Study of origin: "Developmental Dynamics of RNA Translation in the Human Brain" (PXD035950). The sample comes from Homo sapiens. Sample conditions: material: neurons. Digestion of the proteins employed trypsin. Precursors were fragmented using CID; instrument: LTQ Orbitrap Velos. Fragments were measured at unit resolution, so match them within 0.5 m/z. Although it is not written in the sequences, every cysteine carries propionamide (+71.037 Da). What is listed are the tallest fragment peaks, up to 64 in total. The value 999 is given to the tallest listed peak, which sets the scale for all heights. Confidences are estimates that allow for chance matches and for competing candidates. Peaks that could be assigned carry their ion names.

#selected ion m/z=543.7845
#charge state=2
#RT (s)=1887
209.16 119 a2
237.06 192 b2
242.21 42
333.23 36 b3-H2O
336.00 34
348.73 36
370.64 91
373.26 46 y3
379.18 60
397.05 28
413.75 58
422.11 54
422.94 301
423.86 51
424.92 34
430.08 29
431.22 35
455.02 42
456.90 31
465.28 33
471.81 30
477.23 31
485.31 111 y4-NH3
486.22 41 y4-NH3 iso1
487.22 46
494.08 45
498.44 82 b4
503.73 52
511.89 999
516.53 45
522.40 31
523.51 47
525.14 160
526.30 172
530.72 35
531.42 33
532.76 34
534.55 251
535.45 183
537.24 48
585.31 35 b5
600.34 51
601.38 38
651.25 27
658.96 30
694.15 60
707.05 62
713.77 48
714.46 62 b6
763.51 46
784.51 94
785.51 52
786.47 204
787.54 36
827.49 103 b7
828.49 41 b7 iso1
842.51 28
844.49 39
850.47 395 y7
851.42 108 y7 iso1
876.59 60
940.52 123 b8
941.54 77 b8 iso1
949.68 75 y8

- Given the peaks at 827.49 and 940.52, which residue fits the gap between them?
  The spacing comes out at 113.03. That corresponds to leucine or isoleucine (L/I), residue mass 113.08.

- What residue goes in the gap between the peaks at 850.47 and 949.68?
  The step is 99.21; valine (V) has residue mass 99.07 and matches it.

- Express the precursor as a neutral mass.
  1085.554 Da, obtained as 2 × (m/z − 1.00728).

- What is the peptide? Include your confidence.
  HVNM[+15.9949]SELIK
Chance of being right: 0.99

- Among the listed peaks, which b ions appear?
  b2, b4, b5, b6, b7 and b8.